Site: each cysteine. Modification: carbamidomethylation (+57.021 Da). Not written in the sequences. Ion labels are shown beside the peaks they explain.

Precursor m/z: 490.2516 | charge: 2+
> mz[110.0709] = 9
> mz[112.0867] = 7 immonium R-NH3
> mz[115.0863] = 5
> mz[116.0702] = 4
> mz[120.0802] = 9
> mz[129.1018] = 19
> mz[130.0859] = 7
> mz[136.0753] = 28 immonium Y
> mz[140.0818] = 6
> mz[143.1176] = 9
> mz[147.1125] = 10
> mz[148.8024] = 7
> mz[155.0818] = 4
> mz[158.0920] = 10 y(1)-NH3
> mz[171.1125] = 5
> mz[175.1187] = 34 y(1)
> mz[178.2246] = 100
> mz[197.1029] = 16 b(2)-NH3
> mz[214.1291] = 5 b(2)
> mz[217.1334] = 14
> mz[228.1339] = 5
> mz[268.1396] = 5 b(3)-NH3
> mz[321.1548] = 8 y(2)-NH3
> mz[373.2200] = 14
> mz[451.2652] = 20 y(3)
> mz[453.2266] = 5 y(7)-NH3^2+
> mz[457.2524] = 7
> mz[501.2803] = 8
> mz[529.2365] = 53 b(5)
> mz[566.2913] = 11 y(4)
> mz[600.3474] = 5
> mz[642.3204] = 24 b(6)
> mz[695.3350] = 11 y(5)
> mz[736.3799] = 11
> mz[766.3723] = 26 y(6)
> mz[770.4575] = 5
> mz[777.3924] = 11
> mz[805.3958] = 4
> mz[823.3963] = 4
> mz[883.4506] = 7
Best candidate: GRAEDLYR, 99%
Mods: none
Molecular formula: C41H66N14O14
Mass error: +0.4 ppm
Bonds covered: 6 of 7
Observed mass: 978.489 Da
Residues whose order the peaks leave open: G1-R2

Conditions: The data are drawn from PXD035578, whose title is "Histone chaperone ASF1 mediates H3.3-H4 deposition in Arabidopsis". The sample is from Arabidopsis thaliana. Experimental condition: strain: Col-0; method: IP-MS, 140 min gradient, Orbitrap. Enzymatic digestion was performed using trypsin. The experiment used HCD for fragmentation.